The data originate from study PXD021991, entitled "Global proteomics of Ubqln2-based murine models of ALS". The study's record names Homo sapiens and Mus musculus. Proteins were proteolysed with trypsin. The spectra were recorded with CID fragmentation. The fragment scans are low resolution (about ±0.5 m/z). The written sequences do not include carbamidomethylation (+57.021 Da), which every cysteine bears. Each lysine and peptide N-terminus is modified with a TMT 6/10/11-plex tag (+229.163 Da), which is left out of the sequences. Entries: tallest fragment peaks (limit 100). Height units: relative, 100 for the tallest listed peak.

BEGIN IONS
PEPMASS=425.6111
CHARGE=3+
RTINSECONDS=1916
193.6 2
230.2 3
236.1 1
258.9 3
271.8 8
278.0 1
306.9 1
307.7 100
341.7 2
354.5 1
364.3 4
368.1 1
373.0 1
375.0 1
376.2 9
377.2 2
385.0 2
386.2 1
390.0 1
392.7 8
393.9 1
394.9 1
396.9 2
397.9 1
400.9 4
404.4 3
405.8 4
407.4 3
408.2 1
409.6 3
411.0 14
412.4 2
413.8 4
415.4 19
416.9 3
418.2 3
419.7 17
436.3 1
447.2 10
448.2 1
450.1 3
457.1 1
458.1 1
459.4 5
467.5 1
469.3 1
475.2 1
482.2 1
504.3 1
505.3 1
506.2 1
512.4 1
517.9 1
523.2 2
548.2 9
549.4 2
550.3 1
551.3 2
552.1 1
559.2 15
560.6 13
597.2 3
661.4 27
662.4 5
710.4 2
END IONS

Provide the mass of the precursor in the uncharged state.
1273.811 Da, obtained as 3 × (m/z − 1.00728).

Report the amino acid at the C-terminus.
Lysine, i.e. K.

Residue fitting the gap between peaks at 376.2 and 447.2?
Here the gap is 71.0, a match for alanine (A) with its residue mass of 71.0.

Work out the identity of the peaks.
| m/z | ion |
|---|---|
| 376.2 | y1 |
| 447.2 | y2 |
| 548.2 | y3 |
| 661.4 | y4 |
| 307.7 | b3++ |
| 364.3 | b4++ |
| 450.1 | b6++ |
| 597.2 | b3-NH3 |
| 419.7 | p-H2O+++ |
| 377.2 | y1 iso1 |
| 448.2 | y2 iso1 |
| 549.4 | y3 iso1 |
| 662.4 | y4 iso1 |

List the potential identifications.
RIDITAK
Confidence: strong, 95%

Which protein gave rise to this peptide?
Non-homologous end joining factor IFFO1 (IFFO1, Q0D2I5, Homo sapiens), residues 333 to 339; the same sequence is also encoded elsewhere (other genes: 4).

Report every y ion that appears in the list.
y1, y2, y3 and y4.

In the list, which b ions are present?
b3, b4 and b6.